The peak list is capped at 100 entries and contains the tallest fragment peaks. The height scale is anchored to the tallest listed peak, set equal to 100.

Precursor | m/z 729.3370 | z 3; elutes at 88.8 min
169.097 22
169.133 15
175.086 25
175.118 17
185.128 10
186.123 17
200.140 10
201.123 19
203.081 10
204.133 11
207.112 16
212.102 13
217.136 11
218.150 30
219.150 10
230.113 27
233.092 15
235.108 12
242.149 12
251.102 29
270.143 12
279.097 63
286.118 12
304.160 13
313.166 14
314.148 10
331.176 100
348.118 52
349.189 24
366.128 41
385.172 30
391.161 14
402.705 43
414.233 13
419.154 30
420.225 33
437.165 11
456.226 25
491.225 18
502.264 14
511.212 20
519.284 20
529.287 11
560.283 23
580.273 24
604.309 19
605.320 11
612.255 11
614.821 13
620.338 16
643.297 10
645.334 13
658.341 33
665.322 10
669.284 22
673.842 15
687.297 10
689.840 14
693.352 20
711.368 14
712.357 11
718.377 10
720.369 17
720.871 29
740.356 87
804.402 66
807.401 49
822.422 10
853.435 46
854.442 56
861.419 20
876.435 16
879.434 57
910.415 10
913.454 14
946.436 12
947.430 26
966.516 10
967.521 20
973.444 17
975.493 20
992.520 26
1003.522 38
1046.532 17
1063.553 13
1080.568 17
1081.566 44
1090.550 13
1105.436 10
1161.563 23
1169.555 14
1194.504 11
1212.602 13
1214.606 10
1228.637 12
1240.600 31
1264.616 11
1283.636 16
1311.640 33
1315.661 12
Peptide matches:
#1 SGPGYEHGHSSSPVNLFEER, probability 0.90
Chemical formula: C94H136N28O33
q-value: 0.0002
Measured neutral mass: 2184.989 Da
Residues the ladder does not order: S1-H9, P13-V14, F17-E18
Assigned peaks: 175.118 [y1]; 304.160 [y2]; 502.264 [y8(2+)]; 580.273 [y4]; 693.352 [y5]; 807.401 [y6]; 1003.522 [y8]; 1090.550 [y9]; 1264.616 [y11]

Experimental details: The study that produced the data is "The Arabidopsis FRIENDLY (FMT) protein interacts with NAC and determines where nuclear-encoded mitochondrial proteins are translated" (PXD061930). Sample species: Arabidopsis thaliana. Experimental condition: material: seedlings; time: 8 days growth, 6 h biotin labelling; medium: liquid medium; extract: streptavidin-purified biotinylated proteins, on-bead trypsin digest. The protease used was trypsin. Data were collected on Q Exactive Plus.